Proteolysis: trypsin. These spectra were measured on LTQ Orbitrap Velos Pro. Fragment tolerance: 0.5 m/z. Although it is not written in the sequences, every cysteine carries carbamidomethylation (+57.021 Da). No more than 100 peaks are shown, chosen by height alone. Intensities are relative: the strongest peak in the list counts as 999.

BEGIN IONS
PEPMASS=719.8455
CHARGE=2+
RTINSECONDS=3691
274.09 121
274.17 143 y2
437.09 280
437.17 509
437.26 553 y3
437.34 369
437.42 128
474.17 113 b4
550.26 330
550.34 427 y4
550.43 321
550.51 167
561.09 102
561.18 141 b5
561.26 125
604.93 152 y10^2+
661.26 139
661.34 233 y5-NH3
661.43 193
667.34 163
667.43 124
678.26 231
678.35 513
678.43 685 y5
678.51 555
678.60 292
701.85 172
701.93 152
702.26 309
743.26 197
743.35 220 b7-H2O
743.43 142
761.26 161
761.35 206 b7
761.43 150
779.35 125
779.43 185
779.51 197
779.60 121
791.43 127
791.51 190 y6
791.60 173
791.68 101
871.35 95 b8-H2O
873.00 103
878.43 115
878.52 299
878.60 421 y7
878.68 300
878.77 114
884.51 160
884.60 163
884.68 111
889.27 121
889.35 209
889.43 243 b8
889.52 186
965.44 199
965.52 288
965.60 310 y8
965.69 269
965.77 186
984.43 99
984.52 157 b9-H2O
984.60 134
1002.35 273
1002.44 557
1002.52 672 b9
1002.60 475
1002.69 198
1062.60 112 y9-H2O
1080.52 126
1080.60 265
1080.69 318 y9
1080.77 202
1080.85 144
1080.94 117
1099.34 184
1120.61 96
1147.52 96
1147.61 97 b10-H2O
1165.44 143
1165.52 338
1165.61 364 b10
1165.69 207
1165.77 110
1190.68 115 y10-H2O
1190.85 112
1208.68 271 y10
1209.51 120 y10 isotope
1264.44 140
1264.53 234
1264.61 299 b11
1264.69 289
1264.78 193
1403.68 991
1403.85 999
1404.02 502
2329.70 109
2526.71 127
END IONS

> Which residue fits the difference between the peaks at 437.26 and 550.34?
A gap of 113.08 fits leucine or isoleucine (L/I), residue mass 113.08.

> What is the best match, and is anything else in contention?
DDQDSSIQLYVR (prob. 0.99)

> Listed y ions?
y2, y3, y4, y5, y6, y7, y8, y9 and y10.